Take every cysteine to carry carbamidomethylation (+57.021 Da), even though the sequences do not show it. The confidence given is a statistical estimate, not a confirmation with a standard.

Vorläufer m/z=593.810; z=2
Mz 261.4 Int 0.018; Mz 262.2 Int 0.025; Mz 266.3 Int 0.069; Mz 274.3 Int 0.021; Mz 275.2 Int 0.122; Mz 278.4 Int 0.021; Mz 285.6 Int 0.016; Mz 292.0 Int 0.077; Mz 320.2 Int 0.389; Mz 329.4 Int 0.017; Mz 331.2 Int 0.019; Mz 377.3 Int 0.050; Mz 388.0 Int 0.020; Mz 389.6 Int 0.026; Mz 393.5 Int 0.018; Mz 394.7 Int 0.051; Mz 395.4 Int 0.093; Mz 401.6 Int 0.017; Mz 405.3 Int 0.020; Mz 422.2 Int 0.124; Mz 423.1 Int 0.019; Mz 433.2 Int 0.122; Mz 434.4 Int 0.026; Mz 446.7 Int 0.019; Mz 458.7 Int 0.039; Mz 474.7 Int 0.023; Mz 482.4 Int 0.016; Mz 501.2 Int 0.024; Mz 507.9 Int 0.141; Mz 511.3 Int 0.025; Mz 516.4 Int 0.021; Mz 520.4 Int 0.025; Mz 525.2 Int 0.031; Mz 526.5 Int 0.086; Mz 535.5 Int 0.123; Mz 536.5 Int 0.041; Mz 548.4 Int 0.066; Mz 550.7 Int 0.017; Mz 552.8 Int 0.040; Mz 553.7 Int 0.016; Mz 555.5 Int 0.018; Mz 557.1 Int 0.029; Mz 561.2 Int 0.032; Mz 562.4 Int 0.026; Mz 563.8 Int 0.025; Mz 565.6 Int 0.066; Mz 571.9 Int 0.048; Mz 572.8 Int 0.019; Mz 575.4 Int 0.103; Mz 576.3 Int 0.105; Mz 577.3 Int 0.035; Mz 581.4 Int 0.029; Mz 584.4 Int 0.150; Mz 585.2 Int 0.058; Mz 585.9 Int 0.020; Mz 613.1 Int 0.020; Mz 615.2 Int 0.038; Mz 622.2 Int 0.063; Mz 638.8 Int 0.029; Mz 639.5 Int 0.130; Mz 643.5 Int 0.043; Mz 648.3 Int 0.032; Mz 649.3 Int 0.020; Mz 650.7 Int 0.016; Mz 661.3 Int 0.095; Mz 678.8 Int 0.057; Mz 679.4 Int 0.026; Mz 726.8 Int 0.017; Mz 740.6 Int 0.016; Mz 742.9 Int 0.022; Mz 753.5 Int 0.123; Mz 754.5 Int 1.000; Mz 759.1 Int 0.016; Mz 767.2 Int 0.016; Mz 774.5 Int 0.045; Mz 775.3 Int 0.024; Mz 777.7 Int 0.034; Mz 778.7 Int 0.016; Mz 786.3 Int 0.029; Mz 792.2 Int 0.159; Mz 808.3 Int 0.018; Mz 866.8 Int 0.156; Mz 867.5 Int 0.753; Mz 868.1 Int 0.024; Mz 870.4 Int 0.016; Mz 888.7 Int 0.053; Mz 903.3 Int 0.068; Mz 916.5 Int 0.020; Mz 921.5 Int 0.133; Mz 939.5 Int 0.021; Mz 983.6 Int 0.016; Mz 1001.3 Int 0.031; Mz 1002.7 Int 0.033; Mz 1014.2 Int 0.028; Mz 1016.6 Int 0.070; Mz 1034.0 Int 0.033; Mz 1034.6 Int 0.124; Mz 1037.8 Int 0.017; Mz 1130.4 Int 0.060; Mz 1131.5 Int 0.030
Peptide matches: {"DGFIDLMELK(+6.02)": "almost certain"}
PTMs: a heavy SILAC label on K10
Elemental formula: C47[13C]6H85N11O17S
Calculated monoisotopic mass: 1185.6047 Da
Intensity explained: 50%
Bonds covered: 8 of 9
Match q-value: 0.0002
Measured neutral mass: 1185.605 Da
Annotation:
266.3: y2
320.2: b3
395.4: y3
405.3: a4
433.2: b4
507.9: y8++
520.4: a5
526.5: y4
548.4: b5
639.5: y5
661.3: b6
754.5: y6
774.5: b7-H2O
867.5: y7
921.5: b8
1016.6: b9-H2O
1034.6: b9

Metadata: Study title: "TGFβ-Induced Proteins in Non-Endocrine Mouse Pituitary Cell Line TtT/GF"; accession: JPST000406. The sample under study is from Mus musculus. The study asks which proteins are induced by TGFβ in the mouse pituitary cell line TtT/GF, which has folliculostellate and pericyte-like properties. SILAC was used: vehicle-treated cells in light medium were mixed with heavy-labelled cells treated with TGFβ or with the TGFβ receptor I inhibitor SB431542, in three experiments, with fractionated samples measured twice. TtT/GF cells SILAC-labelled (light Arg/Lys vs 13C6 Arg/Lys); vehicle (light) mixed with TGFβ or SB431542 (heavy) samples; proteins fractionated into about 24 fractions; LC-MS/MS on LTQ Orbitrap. The protein sample was treated with trypsin for digestion. Spectrometer: LTQ Orbitrap. Expect fragment mass errors of up to 0.5 m/z.